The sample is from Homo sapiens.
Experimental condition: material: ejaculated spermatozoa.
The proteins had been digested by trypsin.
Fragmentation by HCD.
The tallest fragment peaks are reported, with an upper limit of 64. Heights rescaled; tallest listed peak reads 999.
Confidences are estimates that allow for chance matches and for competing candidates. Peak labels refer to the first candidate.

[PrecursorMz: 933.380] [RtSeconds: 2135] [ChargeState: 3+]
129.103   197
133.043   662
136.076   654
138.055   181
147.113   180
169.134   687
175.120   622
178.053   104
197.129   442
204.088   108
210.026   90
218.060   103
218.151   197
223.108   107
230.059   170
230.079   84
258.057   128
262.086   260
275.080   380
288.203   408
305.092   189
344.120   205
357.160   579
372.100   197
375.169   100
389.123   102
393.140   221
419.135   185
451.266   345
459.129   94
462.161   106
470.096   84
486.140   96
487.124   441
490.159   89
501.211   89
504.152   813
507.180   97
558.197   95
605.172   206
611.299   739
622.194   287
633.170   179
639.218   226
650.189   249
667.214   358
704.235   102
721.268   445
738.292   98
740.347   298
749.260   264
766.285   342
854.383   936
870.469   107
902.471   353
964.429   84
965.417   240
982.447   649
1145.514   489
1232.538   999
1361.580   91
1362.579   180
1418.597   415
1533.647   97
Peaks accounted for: a1 133.043, imm Y 136.076, int(VP-CO) 169.134, y1 175.120, int(VP) 197.129, int(C(cam)G) 218.060, int(ND) 230.079, b2-NH3 258.057, b2 275.080, y2 288.203, int(C(cam)GS) 305.092, int(NND) 344.120, int(PVC(cam)) 357.160, b3-NH3 372.100, b3 389.123, int(NDY) 393.140, int(C(cam)GSN) 419.135, y3 451.266, b4-H2O 486.140, b4-NH3 487.124, int(PVC(cam)GS) 501.211, b4 504.152, y4 611.299, a5 639.218, b5-NH3 650.189, b5 667.214, a6 738.292, y5 740.347, b6-NH3 749.260, b6 766.285, y6 854.383, y7-H2O 964.429, y7-NH3 965.417, y7 982.447, y8 1145.514, y9 1232.538, y10 1361.580, y11 1418.597
Peptide candidates:
  C(cam)NNDYVPVC(cam)GSNGESYQNEC(cam)YLR | secure
Mods: carbamidomethylation on C1, carbamidomethylation on C9 and carbamidomethylation on C20 | Explained intensity: 77% | Cleavages seen: 16 of 22 | Source protein: Tomoregulin-2 (TMEFF2, Q9UIK5) | Observed mass: 2797.118 Da | Residues whose order the peaks leave open: C1-N2, P7-N12